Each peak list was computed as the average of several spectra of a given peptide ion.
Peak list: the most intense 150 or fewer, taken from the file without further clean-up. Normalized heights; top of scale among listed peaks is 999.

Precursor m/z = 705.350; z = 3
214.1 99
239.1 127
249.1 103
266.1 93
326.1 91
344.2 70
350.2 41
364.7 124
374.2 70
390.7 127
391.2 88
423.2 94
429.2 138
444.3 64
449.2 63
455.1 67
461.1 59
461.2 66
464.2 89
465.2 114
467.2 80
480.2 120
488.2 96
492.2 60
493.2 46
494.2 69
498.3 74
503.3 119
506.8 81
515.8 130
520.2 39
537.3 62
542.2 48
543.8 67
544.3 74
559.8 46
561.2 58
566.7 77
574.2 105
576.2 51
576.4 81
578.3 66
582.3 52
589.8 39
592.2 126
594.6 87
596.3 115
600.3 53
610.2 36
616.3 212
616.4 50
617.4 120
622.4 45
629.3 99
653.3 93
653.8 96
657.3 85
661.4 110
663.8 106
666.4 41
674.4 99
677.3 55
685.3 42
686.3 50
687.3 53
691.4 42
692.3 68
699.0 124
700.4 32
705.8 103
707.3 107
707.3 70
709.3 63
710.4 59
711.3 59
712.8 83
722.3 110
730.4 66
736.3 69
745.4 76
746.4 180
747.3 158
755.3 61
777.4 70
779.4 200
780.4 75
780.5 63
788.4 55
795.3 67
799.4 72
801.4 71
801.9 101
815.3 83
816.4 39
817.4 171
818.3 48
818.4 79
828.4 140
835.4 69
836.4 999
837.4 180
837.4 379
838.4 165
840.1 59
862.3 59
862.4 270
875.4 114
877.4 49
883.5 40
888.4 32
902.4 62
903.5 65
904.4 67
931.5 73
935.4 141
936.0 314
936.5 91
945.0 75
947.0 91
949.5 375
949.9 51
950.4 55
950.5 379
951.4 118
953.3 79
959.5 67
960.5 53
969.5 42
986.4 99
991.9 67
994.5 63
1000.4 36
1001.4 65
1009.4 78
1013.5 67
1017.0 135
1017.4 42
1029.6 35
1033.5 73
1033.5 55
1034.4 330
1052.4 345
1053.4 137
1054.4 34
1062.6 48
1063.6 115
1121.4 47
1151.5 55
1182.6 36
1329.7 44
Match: MDDVVFEDTIIGYIDLQK (confidence 99%)
Modifications: none
Monoisotopic mass: 2113.0289 Da
Matched intensity: 22%
Cleavages seen: 8 of 17
Order taken from the database: M1-V4, V5-D8, D15-K18
Interpreted peaks: 836.4 (y7); 949.5 (y8); 1052.4 (b9); 1034.4 (b9-H2O); 616.3 (y5); 779.4 (y6); 837.4 (y7 isotope); 1053.4 (b9 isotope); 503.3 (y4); 780.4 (y6 isotope); 931.5 (y8-H2O); 461.2 (b4); 582.3 (y10++); 542.2 (b5-H2O); 1062.6 (y9)

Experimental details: Sampled organism(s): Zea mays. Fragmentation type: CID. Fragment m/z values are accurate only to about 0.5.